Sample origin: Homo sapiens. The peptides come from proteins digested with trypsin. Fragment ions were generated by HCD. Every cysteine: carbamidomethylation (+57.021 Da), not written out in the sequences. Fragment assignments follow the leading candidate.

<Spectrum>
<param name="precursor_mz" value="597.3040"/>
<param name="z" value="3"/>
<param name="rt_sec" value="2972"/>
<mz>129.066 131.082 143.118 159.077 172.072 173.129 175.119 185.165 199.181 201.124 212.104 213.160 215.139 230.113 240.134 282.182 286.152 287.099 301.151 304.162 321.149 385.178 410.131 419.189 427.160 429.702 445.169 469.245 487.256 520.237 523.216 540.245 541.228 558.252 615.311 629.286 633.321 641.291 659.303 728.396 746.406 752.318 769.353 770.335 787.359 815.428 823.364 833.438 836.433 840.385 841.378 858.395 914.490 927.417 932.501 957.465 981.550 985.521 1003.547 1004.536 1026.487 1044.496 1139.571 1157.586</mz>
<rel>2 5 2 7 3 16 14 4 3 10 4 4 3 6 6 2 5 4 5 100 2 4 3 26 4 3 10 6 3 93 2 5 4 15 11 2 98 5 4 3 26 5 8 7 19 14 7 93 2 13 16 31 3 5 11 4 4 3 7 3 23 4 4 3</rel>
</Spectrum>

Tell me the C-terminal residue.
R, that is, arginine.

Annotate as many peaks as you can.
304.162 [y2], 633.321 [y5], 520.237 [y4], 833.438 [y7], 858.395 [b9], 746.406 [y6], 419.189 [y3], 1026.487 [b11-H2O], 787.359 [b8], 173.129 [int SL-CO], 841.378 [b9-NH3], 558.252 [b6], 815.428 [y7-H2O], 175.119 [y1], 840.385 [b9-H2O], 932.501 [y8], 615.311 [y5-H2O], 201.124 [int SL], 445.169 [b5], 769.353 [b8-H2O], 1003.547 [y9], 770.335 [b8-NH3], 159.077 [b2], 230.113 [int TQ], 131.082 [a2], 540.245 [b6-H2O], 286.152 [y2-H2O], 641.291 [b7-H2O], 301.151 [int TQA], 1139.571 [b12-H2O], 659.303 [b7], 1044.496 [b11], 287.099 [int NGD], 427.160 [b5-H2O], 212.104 [int TQ-H2O], 957.465 [b10], 541.228 [b6-NH3], 1157.586 [b12], 914.490 [y8-H2O], 215.139 [int IT], 728.396 [y6-H2O], 172.072 [int NG]

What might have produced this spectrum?
ASNGDITQAVSLLTDER (very high, 99%)

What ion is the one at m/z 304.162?
The ion y2 gives the peak at m/z 304.162; it corresponds to the last 2 residues (ER), charge 1+.

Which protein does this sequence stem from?
Ubiquitin carboxyl-terminal hydrolase 28 (USP28, Q96RU2), residues 46 to 62.

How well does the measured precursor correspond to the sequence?
Taking 597.3024 as the calculated m/z, the error equals +2.7 ppm.